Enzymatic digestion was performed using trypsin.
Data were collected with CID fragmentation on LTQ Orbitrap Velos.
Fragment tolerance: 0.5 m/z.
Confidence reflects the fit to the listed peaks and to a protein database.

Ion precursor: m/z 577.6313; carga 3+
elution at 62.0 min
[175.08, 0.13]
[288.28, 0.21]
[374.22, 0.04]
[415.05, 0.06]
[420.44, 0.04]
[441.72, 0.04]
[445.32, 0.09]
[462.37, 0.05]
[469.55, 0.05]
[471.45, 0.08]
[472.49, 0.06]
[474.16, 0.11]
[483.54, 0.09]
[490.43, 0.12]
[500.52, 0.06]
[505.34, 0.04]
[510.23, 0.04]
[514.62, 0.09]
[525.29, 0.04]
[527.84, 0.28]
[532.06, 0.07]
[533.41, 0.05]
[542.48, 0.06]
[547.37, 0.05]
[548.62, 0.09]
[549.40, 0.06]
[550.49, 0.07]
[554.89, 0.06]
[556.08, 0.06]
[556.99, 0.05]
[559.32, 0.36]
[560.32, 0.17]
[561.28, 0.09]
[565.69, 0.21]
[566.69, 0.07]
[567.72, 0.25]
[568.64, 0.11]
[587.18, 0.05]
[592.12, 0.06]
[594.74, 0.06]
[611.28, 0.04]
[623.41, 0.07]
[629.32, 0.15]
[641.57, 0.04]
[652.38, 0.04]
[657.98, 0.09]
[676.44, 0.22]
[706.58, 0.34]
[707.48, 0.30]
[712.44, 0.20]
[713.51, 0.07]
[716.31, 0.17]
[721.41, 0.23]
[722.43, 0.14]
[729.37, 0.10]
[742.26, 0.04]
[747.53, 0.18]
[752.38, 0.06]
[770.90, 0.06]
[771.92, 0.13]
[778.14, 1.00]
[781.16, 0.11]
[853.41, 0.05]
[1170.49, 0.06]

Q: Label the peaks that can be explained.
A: y_1 at 175.08, y_2 at 288.28, y_6^2 at 374.22, y_3 at 474.16, y_8^2 at 490.43, b_5 at 510.23, y_9^2 at 554.89, y_10^2 at 611.28, b_6 at 623.41, b_12^2 at 629.32, y_5 at 676.44, y_12^2 at 716.31, y_6-H2O at 729.37, y_6 at 747.53, b_7 at 752.38, y_13-H2O^2 at 771.92, y_13^2 at 781.16, b_8 at 853.41, b_11 at 1170.49

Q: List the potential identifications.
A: VAEPILETMADSWIR
Match confidence: 0.99
Competing matches: nothing close

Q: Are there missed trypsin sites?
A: No site was missed.

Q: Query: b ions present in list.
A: b5, b6, b7, b8, b11 and b12.

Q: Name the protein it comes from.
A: Unsaturated rhamnogalacturonyl hydrolase YteR like protein (HYQ45_007231, A0A8I2ZMJ0), residues 20 to 34; it is shared, with other genes numbering 7.

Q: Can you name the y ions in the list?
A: y1, y2, y3, y5, y6, y8, y9, y10, y12 and y13.